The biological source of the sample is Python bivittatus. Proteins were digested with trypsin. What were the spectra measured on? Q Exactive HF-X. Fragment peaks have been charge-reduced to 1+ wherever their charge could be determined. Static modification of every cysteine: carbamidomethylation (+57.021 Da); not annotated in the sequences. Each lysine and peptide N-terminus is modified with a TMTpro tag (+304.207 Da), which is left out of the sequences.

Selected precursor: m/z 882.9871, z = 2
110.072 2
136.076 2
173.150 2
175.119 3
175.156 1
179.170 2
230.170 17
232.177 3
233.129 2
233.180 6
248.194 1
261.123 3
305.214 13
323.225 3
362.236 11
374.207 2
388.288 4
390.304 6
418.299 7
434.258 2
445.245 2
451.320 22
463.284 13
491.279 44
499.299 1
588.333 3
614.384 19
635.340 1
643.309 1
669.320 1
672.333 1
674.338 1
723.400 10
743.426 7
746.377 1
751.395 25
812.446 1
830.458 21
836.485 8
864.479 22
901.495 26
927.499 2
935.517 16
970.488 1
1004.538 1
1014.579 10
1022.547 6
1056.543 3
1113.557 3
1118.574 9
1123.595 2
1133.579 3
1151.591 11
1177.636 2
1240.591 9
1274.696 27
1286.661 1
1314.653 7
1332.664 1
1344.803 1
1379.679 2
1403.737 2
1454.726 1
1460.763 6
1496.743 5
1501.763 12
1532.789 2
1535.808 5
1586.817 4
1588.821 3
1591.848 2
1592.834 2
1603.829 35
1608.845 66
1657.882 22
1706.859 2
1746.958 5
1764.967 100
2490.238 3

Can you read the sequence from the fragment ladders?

The neutral mass calculated from the precursor m/z 882.9871 and charge 2+ is 1763.960 Da.

The y ions, taken from the C-terminus, build up from water plus a proton (19.018):
y1 451.320: +432.302 = K(+304.21)
y2 614.384: +163.064 = Y
y3 743.426: +129.042 = E
y4 830.458: +87.032 = S
y5 901.495: +71.037 = A
y6 1014.579: +113.084 = L/I
y7 1177.636: +163.057 = Y
y8 1274.696: +97.060 = P
y9 1403.737: +129.041 = E
From the last y ion to the intact peptide (MH+): 361.23 = G with the terminal +304.21

b series from the N-terminal end, starting value H+ (1.007):
b1 362.236: +361.229 = G with the terminal +304.21
b2 491.279: +129.043 = E
b3 588.333: +97.054 = P
b4 751.395: +163.062 = Y
b5 864.479: +113.084 = L/I
b6 935.517: +71.038 = A
b7 1022.547: +87.030 = S
b8 1151.591: +129.044 = E
b9 1314.653: +163.062 = Y
From the last b ion to the whole peptide (MH+, less water): 432.30 = K(+304.21)

So the match is GEPYIASEYK, and its mass works out to 1763.959 Da. These steps cannot tell L from I.

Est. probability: 0.99
Identified fragments: 136.08 -> immonium Y, 233.13 -> internal PY-28, 261.12 -> internal PY, 305.21 -> cleaved tag, 362.24 -> b1, 374.21 -> internal PYI, 445.25 -> internal PYIA, 451.32 -> y1, 463.28 -> a2, 491.28 -> b2, 588.33 -> b3, 614.38 -> y2, 723.40 -> a4, 743.43 -> y3, 751.40 -> b4, 812.45 -> y4-18, 830.46 -> y4, 836.49 -> a5, 864.48 -> b5, 901.50 -> y5, 935.52 -> b6, 1004.54 -> b7-18, 1014.58 -> y6, 1022.55 -> b7, 1123.60 -> a8, 1133.58 -> b8-18, 1151.59 -> b8, 1177.64 -> y7, 1274.70 -> y8, 1286.66 -> a9, 1314.65 -> b9, 1403.74 -> y9, 1764.97 -> p